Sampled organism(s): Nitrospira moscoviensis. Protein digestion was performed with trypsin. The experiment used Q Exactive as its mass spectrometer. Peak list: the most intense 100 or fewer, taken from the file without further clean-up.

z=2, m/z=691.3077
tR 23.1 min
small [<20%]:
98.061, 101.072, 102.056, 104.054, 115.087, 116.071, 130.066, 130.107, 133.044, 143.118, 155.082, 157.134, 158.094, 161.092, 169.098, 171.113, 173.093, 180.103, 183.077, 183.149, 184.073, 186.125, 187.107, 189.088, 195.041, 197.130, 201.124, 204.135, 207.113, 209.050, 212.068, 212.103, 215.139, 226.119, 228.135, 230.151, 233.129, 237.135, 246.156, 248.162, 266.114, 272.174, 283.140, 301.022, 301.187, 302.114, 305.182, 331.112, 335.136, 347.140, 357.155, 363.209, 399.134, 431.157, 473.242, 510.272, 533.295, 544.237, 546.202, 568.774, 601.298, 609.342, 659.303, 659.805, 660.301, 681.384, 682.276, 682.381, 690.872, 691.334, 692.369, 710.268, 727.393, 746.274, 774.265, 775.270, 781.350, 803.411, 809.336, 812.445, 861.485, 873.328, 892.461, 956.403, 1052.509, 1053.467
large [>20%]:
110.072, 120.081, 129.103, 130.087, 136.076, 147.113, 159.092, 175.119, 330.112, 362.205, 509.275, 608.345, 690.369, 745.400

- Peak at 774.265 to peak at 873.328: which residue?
  With a residue mass of 99.068, valine (V) matches the gap of 99.063.

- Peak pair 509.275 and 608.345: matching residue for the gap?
  The separation is 99.070, consistent with valine (V) at residue mass 99.068.

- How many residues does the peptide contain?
  Residue count: 12.

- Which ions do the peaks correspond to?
    147.113 y1 +K
  248.162 y2 +T
  305.182 y3 +G
  362.205 y4 +G
  509.275 y5 +F
  608.345 y6 +V
  745.400 y7 +H
  892.461 y8 +F
  1052.509 y9 +C(+57.02)
  183.077 b2 +(-17.03)-QA
  330.112 b3 +M(+15.99)
  774.265 b6 +C(+57.02)FH
  873.328 b7 +V
  129.103 y1-H2O
  130.087 y1-NH3
  230.151 y2-H2O
  727.393 y7-H2O
  266.114 b3-CH4SO
  710.268 b6-CH4SO
  809.336 b7-CH4SO
  155.082 a2
  302.114 a3
  746.274 a6
  659.303 precursor-CH4SO²⁺
  544.237 internal C(+57.02)FHV
  101.072 immonium Q
  104.054 immonium M
  110.072 immonium H
  120.081 immonium F
  133.044 immonium C(cam)
  130.107 y1-H2O isotope
  331.112 b3 isotope
  363.209 y4 isotope
  659.805 precursor-CH4SO²⁺ isotope
  660.301 precursor-CH4SO²⁺ 2nd isotope
  775.270 b6 isotope

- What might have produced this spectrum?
  (-17.03)-QAM(+15.99)C(+57.02)FHVFGGTK
Confidence in the match: 0.99

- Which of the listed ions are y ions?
  y1, y2, y3, y4, y5, y6, y7, y8 and y9.

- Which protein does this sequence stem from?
  Large ribosomal subunit protein uL14 (rplN, A0A0K2G9V3), residues 18 to 29.

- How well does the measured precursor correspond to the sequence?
  Referenced to the computed m/z of 691.3050, the error is +3.9 ppm.